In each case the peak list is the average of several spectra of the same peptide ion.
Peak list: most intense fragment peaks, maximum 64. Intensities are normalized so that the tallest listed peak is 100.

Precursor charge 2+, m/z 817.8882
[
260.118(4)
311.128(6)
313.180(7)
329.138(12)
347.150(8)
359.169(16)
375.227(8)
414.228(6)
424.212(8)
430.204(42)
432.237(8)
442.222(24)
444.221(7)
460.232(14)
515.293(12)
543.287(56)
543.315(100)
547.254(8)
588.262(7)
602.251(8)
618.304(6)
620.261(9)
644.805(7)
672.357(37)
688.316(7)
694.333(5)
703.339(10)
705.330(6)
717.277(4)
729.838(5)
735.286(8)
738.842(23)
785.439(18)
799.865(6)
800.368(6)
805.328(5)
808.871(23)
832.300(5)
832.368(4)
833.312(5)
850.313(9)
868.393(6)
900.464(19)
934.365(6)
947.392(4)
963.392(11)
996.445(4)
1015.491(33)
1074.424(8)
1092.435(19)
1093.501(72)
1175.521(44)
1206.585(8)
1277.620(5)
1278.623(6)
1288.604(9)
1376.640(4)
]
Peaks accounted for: {"375.227": "y3", "543.315": "y5", "672.357": "y6", "785.439": "y7", "900.464": "y8", "1015.491": "y9", "1175.521": "y10", "588.262": "y10++", "1288.604": "y11", "644.805": "y11++", "688.316": "y12++", "738.842": "y13++", "260.118": "b3", "347.150": "b4", "460.232": "b5", "620.261": "b6", "735.286": "b7", "850.313": "b8", "963.392": "b9", "1092.435": "b10", "729.838": "y13-H2O++", "329.138": "b4-H2O", "442.222": "b5-H2O", "602.251": "b6-H2O", "717.277": "b7-H2O", "832.300": "b8-H2O", "1074.424": "b10-H2O", "432.237": "a5", "808.871": "p-H2O++"}
Shortlist: {"SATSLC(cam)DDLEPATVR": 0.99}
Chemical formula: C66H111N19O27S

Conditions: The sample was taken from Zea mays. Fragmentation | CID.